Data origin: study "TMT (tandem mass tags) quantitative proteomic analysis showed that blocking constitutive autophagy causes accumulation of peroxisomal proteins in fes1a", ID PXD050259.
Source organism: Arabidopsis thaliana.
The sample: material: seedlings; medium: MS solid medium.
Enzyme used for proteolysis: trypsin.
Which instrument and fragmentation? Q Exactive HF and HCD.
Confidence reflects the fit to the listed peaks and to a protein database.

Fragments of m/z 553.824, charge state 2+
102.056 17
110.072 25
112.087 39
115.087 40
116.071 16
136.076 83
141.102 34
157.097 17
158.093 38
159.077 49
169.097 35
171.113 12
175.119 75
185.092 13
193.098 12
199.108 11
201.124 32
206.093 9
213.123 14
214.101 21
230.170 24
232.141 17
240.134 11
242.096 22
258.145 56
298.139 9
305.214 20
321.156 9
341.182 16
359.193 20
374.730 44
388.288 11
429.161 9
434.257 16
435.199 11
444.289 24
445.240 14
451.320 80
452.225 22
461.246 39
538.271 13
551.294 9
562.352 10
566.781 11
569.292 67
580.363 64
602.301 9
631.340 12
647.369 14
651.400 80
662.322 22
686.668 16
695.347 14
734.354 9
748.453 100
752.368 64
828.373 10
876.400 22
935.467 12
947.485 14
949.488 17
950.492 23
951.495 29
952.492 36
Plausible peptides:
#1 TGVTPAEK[TMTpro] (0.99)
Modifications: a TMTpro tag on K8
Theoretical neutral mass: 1105.6304 Da
Backbone bonds with an ion: 6 of 7
Assigned peaks:
102.056  immonium E
159.077  b2
240.134  b3-18
258.145  b3
298.139  int(PAE)
305.214  cleaved tag
341.182  b4-18
359.193  b4
374.730  y4(2+)
451.320  y1
562.352  y2-18
580.363  y2
651.400  y3
748.453  y4